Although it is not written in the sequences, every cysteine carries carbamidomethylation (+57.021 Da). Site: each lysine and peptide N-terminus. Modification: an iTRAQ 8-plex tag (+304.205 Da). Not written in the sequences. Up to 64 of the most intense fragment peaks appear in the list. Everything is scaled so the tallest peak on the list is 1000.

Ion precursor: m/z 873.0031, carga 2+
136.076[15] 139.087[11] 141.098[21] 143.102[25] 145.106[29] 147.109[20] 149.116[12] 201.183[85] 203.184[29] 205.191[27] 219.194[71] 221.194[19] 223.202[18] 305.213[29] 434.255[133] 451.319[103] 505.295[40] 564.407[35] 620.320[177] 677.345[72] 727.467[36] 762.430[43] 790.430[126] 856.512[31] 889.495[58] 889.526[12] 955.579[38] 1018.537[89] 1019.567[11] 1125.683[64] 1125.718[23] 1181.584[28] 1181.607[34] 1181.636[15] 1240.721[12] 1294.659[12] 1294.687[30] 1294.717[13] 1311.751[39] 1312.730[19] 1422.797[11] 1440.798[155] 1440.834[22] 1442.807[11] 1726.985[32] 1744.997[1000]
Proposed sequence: EADGIVEYLK
Reliability: 0.99
Modified residues: only the fixed ones | Molecular formula: C65[13C]14H129N17[15N]2O24 | Theoretical neutral mass: 1743.9868 Da | Intensity explained: 76% | Cleavages seen: 9 of 9 | Organism: Arachis hypogaea | Neutral mass: 1743.992 Da | Order taken from the database: none
Labelled peaks: 451.319 y1, 564.407 y2, 727.467 y3, 856.512 y4, 955.579 y5, 1125.683 y7, 1240.721 y8, 1311.751 y9, 434.255 b1, 505.295 b2, 620.320 b3, 677.345 b4, 790.430 b5, 889.495 b6, 1018.537 b7, 1181.607 b8, 1294.687 b9, 1294.717 y9-NH3, 762.430 a5, 1744.997 precursor, 136.076 Y immonium, 305.213 tag ion

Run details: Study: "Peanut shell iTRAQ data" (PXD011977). Sample: Arachis hypogaea. Sample conditions: run type: fraction series; material: shell; extract: high-pH reversed-phase peptide fraction; itraq channels: mixed treatment conditions. The proteins had been digested by trypsin. Analysis was carried out on TripleTOF 5600.